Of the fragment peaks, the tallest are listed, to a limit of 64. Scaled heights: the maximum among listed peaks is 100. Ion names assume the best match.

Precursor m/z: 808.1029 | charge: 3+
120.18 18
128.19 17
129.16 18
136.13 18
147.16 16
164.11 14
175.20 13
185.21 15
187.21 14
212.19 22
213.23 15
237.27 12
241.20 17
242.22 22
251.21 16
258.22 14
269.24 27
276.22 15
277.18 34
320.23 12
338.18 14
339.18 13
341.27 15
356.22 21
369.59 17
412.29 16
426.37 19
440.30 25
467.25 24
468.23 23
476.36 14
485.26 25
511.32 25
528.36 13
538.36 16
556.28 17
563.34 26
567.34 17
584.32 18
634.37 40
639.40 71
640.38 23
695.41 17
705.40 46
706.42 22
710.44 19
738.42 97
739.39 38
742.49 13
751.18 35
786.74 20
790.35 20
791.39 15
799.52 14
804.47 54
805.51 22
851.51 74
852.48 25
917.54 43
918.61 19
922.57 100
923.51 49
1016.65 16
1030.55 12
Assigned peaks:
147.16 y1 +K
276.22 y2 +E
476.36 y4 +TV
563.34 y5 +S
634.37 y6 +A
705.40 y7 +A
804.47 y8 +V
917.54 y9 +L
1016.65 y10 +V
751.18 y15^2+
786.74 y16^2+ +A
164.11 b1 +[Delta:H(2)C(2)]-H
277.18 b2 +I
440.30 b3 +Y
511.32 b4 +A
320.23 b5^2+ +Q
738.42 b6 +V
851.51 b7 +I
426.37 b7^2+
922.57 b8 +A
567.34 b10^2+ +PN
129.16 y1-H2O
258.22 y2-H2O
412.29 a3
710.44 a6
639.40 b5 or b12^2+
136.13 Y immonium
706.42 y7 isotope
739.39 b6 isotope
805.51 y8 isotope
852.48 b7 isotope
918.61 y9 isotope
923.51 b8 isotope
Peptide matches:
1. [Delta:H(2)C(2)]-HIYAQVIAPNGSEVLVAASTVEK 80%

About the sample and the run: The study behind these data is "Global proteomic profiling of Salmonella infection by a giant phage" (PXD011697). Sample: Salmonella phage SPN3US. The sample: material: cells; medium: M9CA medium with glucose. Proteolysis was carried out with trypsin. The mass spectrometer was Orbitrap Fusion Lumos. Fragments were measured at unit resolution, so match them within 0.5 m/z.